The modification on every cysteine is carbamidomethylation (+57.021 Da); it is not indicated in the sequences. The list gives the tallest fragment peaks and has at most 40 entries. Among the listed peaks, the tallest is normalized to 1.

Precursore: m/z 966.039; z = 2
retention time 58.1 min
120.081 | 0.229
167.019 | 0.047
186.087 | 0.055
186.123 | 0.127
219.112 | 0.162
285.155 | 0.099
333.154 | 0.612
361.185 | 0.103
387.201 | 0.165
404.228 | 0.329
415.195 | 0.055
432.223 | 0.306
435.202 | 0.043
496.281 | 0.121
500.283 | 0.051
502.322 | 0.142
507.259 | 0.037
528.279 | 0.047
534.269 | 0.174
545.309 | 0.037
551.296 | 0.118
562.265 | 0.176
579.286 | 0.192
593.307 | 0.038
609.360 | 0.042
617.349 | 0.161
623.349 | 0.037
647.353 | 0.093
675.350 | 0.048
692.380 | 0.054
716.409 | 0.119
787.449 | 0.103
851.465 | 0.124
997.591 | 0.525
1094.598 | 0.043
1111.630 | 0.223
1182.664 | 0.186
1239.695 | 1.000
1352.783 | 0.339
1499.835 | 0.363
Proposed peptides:
#1 FANVFIGANPLAVDLLEK | 99%
Mods: none; Molecular formula: C91H143N21O25; Matched intensity: 84%; Backbone bonds with an ion: 12 of 17; Protein: Mitogen-activated protein kinase 14 (MAPK14, Q16539); Location: 270-287; Taxon: Homo sapiens
Ions assigned: 120.081 [imm F], 186.087 [internal AN], 219.112 [b2], 285.155 [internal ANV], 333.154 [b3], 361.185 [internal NVF], 404.228 [a4], 415.195 [b4-NH3], 432.223 [b4], 502.322 [y4], 551.296 [a5], 562.265 [b5-NH3], 579.286 [b5], 609.360 [internal PLAVDL], 617.349 [y5], 675.350 [b6-NH3], 692.380 [b6], 716.409 [y6], 787.449 [y7], 997.591 [y9], 1094.598 [y10-NH3], 1111.630 [y10], 1182.664 [y11], 1239.695 [y12], 1352.783 [y13], 1499.835 [y14]

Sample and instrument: Sampled organism(s): Homo sapiens. Dissociation method: HCD.